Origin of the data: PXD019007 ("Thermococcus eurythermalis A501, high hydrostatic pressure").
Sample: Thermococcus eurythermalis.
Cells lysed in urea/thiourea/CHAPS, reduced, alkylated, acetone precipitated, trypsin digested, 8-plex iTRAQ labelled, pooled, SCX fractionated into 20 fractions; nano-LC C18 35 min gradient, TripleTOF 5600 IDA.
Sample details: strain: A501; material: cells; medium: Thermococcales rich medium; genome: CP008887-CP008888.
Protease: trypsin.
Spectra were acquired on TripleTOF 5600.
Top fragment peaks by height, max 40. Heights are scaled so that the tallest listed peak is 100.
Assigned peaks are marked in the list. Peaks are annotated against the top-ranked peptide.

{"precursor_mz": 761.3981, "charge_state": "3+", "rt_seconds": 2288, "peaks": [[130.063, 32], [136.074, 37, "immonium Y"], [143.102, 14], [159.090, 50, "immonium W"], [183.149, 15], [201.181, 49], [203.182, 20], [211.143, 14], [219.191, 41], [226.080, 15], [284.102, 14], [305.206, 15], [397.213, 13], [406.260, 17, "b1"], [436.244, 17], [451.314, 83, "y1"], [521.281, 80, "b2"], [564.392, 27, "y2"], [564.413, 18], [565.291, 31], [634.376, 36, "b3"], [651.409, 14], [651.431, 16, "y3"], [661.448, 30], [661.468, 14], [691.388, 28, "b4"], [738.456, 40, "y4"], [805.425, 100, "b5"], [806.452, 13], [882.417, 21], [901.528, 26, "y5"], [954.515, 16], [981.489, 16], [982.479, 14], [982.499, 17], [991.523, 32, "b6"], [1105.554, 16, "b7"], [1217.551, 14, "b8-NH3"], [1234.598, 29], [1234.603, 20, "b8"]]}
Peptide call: (+304.21)-TDLGNWNEFYSSLK(+304.21) (prob. 99%)
Modified residues: an iTRAQ 8-plex tag on the N-terminus and an iTRAQ 8-plex tag on K14
Calculated monoisotopic mass: 2281.1840 Da
Intensity explained: 56%
Bond coverage: 13 of 13
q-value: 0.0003
Protein match: NAD-dependent epimerase/dehydratase domain-containing protein (TEU_03855, A0A097QSV9)
Protein positions: 59-72
Protein's organism: Thermococcus eurythermalis
Observed mass: 2281.172 Da
Order not fixed by the main ion series: none